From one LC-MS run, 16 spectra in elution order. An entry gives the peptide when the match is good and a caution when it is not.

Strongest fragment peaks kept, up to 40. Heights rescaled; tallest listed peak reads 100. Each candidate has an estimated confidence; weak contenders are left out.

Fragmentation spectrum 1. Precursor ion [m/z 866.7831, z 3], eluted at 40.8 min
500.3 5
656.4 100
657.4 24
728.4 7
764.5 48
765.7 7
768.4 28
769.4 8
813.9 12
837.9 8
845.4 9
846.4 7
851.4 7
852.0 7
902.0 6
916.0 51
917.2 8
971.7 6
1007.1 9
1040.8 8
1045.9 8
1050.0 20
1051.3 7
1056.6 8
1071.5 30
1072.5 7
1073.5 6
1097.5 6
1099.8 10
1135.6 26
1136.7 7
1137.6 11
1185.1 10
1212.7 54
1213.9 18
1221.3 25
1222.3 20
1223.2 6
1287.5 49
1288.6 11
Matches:
- [TMT6plex]-VASVAAC[Nethylmaleimide]DTDGK[TMT6plex]EPGNPLDR 99%
Calculated monoisotopic mass: 2597.3161 Da; Precursor neutral mass: 2597.327 Da
Annotation: 500.3: y4, 768.4: y7, 656.4: y10^2, 764.5: y12^2, 971.7: y15^2, 1007.1: y16^2, 1056.6: y17^2, 1135.6: y19^2, 728.4: b6, 1071.5: b8, 1287.5: b10, 851.4: b12^2, 916.0: b13^2, 1050.0: b16^2, 1212.7: b19^2, 769.4: y7 isotope, 1072.5: b8 isotope, 1288.6: b10 isotope

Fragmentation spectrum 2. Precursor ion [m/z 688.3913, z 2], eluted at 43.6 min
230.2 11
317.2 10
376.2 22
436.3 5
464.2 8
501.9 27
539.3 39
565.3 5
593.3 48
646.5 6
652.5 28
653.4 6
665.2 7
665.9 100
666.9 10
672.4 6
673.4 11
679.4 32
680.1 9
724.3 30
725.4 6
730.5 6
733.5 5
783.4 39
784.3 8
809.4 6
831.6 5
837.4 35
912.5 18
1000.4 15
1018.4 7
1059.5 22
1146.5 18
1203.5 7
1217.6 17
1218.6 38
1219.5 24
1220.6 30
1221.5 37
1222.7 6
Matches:
- [TMT6plex]-SFEMLYK[TMT6plex] 99%
Calculated monoisotopic mass: 1374.7623 Da; Precursor neutral mass: 1374.768 Da
Annotation: 376.2: y1, 539.3: y2, 652.5: y3, 783.4: y4, 912.5: y5, 1059.5: y6, 317.2: b1, 464.2: b2, 593.3: b3, 724.3: b4, 837.4: b5, 1000.4: b6, 436.3: a2, 565.3: a3, 809.4: a5, 679.4: precursor-H2O^2, 680.1: precursor-NH3^2, 653.4: y3 isotope, 725.4: b4 isotope, 784.3: y4 isotope

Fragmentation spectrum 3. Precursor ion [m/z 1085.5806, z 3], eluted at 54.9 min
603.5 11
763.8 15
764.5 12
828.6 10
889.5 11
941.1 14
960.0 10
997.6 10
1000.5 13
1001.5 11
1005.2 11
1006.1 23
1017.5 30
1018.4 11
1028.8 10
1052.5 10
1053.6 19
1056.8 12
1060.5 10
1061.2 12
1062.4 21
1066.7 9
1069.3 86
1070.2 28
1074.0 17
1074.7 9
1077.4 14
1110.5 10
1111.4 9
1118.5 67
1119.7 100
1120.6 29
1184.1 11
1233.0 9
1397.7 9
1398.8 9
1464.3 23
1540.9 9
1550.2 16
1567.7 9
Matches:
- [TMT6plex]-VFANEVNDHRDQIIELDQTGNQLK[TMT6plex] 90%
Calculated monoisotopic mass: 3253.7097 Da; Precursor neutral mass: 3253.720 Da
Annotation: 1017.5: y7, 1069.3: y16^2, 1233.0: y19^2, 1118.5: b8, 763.8: b11^2, 941.1: b14^2, 1062.4: b16^2, 1119.7: b17^2, 1110.5: b17-H2O^2, 889.5: y6 or b6, 1000.5: y15^2 or y7-NH3, 1018.4: y7 isotope

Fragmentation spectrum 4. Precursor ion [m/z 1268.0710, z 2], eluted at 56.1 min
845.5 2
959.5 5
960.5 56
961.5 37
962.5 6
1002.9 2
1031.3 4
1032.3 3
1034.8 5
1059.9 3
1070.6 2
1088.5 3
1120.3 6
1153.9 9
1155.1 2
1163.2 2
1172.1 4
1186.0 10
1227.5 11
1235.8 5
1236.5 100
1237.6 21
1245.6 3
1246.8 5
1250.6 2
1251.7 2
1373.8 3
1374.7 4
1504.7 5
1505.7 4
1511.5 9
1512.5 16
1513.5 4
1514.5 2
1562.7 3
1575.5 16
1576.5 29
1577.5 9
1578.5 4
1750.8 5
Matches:
- [TMT6plex]-EEK[TMT6plex]DPGMGAMGGM[Oxidation]GGGMGGGMF 45%
- [TMT6plex]-EEK[TMT6plex]DPGMGAMGGMGGGM[Oxidation]GGGMF 35%
- [TMT6plex]-EEK[TMT6plex]DPGMGAMGGMGGGMGGGM[Oxidation]F 5%
The peaks do not settle the modification site.
Precursor neutral mass: 2534.127 Da
Annotation, taking the likeliest candidate: 1031.3: y12, 1575.5: y18, 845.5: b3, 960.5: b4, 1245.6: b7, 1373.8: b9, 1504.7: b10, 1186.0: b21^2, 1227.5: b7-H2O, 961.5: b4 isotope, 1032.3: y12 isotope, 1505.7: b10 isotope

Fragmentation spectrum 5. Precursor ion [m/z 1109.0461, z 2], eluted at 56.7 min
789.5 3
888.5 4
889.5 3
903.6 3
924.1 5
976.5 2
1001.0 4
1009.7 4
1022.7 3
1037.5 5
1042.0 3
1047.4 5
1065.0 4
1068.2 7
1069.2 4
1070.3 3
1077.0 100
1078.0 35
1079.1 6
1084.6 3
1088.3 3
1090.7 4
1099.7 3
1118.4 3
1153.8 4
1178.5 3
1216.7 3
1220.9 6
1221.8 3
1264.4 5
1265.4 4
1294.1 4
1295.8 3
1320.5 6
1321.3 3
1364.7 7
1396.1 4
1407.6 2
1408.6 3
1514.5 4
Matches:
- [TMT6plex]-SC[Nethylmaleimide]TNESAAFVQAM[Oxidation]MK[TMT6plex] 50%
- [TMT6plex]-SC[Nethylmaleimide]TNESAAFVQAMM[Oxidation]K[TMT6plex] 40%
The peaks do not settle the modification site.
Precursor neutral mass: 2216.078 Da
Annotation, taking the likeliest candidate: 976.5: b6, 1047.4: b7, 1118.4: b8, 1364.7: b10

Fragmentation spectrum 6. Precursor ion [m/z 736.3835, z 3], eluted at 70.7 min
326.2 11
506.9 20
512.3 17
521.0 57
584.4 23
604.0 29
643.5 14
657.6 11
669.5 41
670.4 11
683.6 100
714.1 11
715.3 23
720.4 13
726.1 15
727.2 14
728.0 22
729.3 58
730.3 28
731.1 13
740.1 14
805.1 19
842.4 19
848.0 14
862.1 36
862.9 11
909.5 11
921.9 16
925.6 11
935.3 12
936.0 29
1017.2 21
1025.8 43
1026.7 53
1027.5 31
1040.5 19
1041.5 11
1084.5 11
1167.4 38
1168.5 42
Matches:
- [TMT6plex]-ERPGLGSNPC[Nethylmaleimide]IPFFYR 90%
Calculated monoisotopic mass: 2206.1196 Da; Precursor neutral mass: 2206.129 Da
Annotation: 729.3: y5, 842.4: y6, 1167.4: y8, 669.5: b4, 1040.5: b8, 521.0: b8^2, 683.6: b10^2, 740.1: b11^2, 862.1: b13^2, 936.0: b14^2, 1017.2: b15^2, 909.5: b7-NH3, 584.4: y8^2 or a3, 670.4: b4 isotope, 730.3: y5 isotope, 1041.5: b8 isotope

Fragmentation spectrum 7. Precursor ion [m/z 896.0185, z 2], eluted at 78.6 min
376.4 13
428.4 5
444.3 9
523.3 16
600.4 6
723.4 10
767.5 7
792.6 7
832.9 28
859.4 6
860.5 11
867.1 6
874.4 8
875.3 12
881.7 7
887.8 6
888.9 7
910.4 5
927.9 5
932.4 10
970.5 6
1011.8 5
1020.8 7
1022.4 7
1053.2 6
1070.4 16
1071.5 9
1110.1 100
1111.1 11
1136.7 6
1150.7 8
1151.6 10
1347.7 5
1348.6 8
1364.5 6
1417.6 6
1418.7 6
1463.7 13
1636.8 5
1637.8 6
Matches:
- [TMT6plex]-VVC[Nethylmaleimide]LIQNGSFK[TMT6plex] 75%
Precursor neutral mass: 1790.022 Da
Annotation: 376.4: y1, 523.3: y2, 1022.4: y7, 428.4: b2

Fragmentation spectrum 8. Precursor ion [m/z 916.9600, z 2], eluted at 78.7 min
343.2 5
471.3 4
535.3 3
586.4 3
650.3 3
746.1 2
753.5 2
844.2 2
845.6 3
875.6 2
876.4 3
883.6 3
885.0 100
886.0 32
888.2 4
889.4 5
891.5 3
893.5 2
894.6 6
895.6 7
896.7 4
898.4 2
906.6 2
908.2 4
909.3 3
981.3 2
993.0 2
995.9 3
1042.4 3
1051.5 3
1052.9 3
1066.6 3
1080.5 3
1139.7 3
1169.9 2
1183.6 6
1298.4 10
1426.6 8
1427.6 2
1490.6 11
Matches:
- [TMT6plex]-LPSLLSC[Nethylmaleimide]DDVNM[Oxidation]R 90%
Calculated monoisotopic mass: 1831.9011 Da; Precursor neutral mass: 1831.905 Da
Annotation: 535.3: y4, 650.3: y5, 1080.5: y8, 1490.6: y12, 343.2: b1, 753.5: b5, 1183.6: b8, 1298.4: b9, 1051.5: b7-NH3

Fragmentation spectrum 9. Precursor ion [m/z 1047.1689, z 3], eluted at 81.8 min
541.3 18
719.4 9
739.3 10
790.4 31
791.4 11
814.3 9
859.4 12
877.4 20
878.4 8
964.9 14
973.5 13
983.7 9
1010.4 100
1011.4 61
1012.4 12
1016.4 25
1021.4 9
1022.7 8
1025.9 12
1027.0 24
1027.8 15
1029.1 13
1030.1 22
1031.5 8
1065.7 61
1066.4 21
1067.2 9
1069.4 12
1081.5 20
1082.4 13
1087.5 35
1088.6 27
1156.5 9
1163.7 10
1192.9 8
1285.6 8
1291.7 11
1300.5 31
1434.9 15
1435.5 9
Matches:
- [TMT6plex]-EGTAMASPLPQDMEEELAPVGSEPGDPR 90%
Calculated monoisotopic mass: 3138.4688 Da; Precursor neutral mass: 3138.485 Da
Annotation: 541.3: y5, 814.3: y8, 1010.4: y10, 1081.5: y11, 1027.0: y19^2, 719.4: b5, 790.4: b6, 877.4: b7, 1087.5: b9, 973.5: b16^2, 1030.1: b17^2, 1065.7: b18^2, 1163.7: b20^2, 1300.5: b23^2, 1434.9: b26^2, 739.3: y7-H2O, 859.4: b7-H2O, 878.4: b7 isotope, 1011.4: y10 isotope, 1082.4: y11 isotope, 1088.6: b9 isotope

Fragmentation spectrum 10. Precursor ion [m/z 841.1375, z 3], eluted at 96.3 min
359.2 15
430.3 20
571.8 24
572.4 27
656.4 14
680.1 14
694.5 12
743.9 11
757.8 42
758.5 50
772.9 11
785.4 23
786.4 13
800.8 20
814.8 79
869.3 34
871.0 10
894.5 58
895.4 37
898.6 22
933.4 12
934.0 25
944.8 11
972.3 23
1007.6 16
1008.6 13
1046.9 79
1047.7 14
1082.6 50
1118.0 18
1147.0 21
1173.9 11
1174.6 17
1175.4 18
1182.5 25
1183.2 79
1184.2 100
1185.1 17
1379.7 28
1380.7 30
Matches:
- [TMT6plex]-EAPEEK[TMT6plex]PFQLPAFFSGLR 99%
Calculated monoisotopic mass: 2520.3782 Da; Precursor neutral mass: 2520.391 Da
Annotation: 894.5: y8, 1007.6: y9, 1379.7: y12, 869.3: y13^2, 933.4: y14^2, 1046.9: y16^2, 1082.6: y17^2, 359.2: b1, 430.3: b2, 656.4: b4, 785.4: b5, 571.8: b6^2, 757.8: b9^2, 814.8: b10^2, 898.6: b12^2, 972.3: b13^2, 1118.0: b16^2, 1174.6: b17^2, 786.4: b5 isotope, 895.4: y8 isotope, 1380.7: y12 isotope

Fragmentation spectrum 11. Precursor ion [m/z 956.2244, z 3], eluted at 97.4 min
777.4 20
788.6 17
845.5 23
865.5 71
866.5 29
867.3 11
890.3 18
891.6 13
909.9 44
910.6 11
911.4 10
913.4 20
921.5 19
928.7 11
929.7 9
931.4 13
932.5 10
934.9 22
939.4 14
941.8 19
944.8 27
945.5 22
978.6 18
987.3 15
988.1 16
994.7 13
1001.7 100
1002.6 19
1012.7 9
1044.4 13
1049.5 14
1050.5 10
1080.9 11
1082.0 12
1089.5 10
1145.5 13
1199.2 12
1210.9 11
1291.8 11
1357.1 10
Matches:
- [TMT6plex]-FESIAIAQEK[TMT6plex]LEALPPTPGQLR 90%
Calculated monoisotopic mass: 2865.6370 Da; Precursor neutral mass: 2865.651 Da
Annotation: 865.5: y8, 978.6: y9, 1049.5: y10, 1291.8: y12, 777.4: b5, 788.6: b10^2, 909.9: b12^2, 1001.7: b14^2, 866.5: y8 isotope, 1050.5: y10 isotope

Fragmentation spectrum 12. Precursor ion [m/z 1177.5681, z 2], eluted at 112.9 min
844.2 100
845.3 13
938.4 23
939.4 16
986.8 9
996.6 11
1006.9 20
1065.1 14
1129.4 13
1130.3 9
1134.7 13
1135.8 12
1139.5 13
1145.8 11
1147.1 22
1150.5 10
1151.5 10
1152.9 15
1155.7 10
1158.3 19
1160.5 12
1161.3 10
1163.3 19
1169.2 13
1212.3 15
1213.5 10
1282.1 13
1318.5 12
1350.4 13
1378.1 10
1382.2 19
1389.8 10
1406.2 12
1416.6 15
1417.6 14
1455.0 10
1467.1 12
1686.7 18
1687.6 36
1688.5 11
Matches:
- [TMT6plex]-LPC[Nethylmaleimide]PPNC[Nethylmaleimide]PDEVYQLMR 90%
Calculated monoisotopic mass: 2353.1108 Da; Precursor neutral mass: 2353.122 Da
Annotation: 938.4: y7, 1150.5: y9, 1686.7: y13, 844.2: y13^2, 1416.6: b9, 939.4: y7 isotope, 1417.6: b9 isotope

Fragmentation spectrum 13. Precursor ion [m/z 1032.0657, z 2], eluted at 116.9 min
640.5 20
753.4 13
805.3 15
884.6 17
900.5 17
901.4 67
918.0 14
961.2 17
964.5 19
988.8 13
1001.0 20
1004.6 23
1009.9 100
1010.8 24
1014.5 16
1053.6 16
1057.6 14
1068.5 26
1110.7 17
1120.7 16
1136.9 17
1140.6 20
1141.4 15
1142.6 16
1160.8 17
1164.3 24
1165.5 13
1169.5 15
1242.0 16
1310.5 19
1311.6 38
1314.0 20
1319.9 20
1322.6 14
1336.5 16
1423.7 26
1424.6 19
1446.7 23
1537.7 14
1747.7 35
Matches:
- [TMT6plex]-SPLIIFSDC[Nethylmaleimide]DLEK[TMT6plex] 90%
Calculated monoisotopic mass: 2062.1062 Da; Precursor neutral mass: 2062.117 Da
Annotation: 1310.5: y8, 1423.7: y9, 753.4: b5, 900.5: b6, 1424.6: y9 isotope

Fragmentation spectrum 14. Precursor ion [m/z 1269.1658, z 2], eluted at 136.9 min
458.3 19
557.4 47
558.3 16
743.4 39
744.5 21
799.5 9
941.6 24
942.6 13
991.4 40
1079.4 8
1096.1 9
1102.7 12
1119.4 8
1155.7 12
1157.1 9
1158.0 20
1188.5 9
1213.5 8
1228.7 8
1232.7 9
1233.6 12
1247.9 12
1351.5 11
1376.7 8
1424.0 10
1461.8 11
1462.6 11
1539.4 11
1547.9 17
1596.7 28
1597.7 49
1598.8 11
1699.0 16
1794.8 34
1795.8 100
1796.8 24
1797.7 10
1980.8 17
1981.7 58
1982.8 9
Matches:
- [TMT6plex]-DLVWPTPPAVLQPFQDTC[Nethylmaleimide]R 90%
Calculated monoisotopic mass: 2536.2987 Da; Precursor neutral mass: 2536.317 Da
Annotation: 991.4: y7, 1119.4: y8, 1232.7: y9, 1596.7: y13, 1794.8: y15, 1980.8: y16, 458.3: b2, 557.4: b3, 743.4: b4, 941.6: b6, 1188.5: b9-H2O, 558.3: b3 isotope, 744.5: b4 isotope, 942.6: b6 isotope

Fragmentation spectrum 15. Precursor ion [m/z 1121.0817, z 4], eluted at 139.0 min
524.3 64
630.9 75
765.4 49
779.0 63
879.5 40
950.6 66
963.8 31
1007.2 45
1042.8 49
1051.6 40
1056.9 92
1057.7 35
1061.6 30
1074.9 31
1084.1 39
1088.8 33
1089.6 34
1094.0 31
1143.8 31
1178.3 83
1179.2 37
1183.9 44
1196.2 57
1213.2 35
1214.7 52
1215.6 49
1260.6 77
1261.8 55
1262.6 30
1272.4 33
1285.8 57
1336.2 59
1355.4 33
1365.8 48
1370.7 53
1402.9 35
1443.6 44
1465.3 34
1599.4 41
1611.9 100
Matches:
- [TMT6plex]-RALEAFDLDPAQWGVNVQPYSGSPANLAAYTALLQPHDR 90%
Calculated monoisotopic mass: 4480.2767 Da; Precursor neutral mass: 4480.298 Da
Annotation: 524.3: y4, 765.4: y6, 1074.9: y30^3, 1260.6: b9, 630.9: b9^2, 779.0: b12^2, 1007.2: b16^2, 1056.9: b17^2, 1599.4: b28^2, 1261.8: b9 isotope

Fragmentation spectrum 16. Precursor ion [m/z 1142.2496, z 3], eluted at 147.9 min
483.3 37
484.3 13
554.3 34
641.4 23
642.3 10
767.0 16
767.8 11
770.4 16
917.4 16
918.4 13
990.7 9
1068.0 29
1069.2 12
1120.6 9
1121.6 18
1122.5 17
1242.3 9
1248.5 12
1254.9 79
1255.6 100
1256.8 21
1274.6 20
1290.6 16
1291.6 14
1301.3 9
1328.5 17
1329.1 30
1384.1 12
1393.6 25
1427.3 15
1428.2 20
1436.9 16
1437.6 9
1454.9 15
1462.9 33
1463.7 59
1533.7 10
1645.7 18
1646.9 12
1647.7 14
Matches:
- [TMT6plex]-MTQLQGTMGLGNAIEYTIENIFESAPNPR 90%
Calculated monoisotopic mass: 3423.7006 Da; Precursor neutral mass: 3423.727 Da
Annotation: 483.3: y4, 554.3: y5, 641.4: y6, 770.4: y7, 917.4: y8, 1068.0: y19^2, 1120.6: b8, 1290.6: b10, 767.0: b13^2, 1645.7: b14, 1254.9: b21^2, 1328.5: b22^2, 1255.6: y11-H2O, 1427.3: b24-H2O^2, 1462.9: b25-H2O^2, 484.3: y4 isotope, 642.3: y6 isotope, 1256.8: y11-H2O isotope, 1291.6: b10 isotope, 1646.9: b14 isotope

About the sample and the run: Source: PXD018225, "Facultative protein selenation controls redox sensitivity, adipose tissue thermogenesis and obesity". Organism: Mus musculus. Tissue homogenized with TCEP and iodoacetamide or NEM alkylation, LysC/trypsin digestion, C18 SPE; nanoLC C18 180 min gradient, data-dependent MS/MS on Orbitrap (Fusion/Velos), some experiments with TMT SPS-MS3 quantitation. Digestion protease: trypsin. Acquired on LTQ Orbitrap Velos with CID. Fragments were measured at unit resolution, so match them within 0.5 m/z.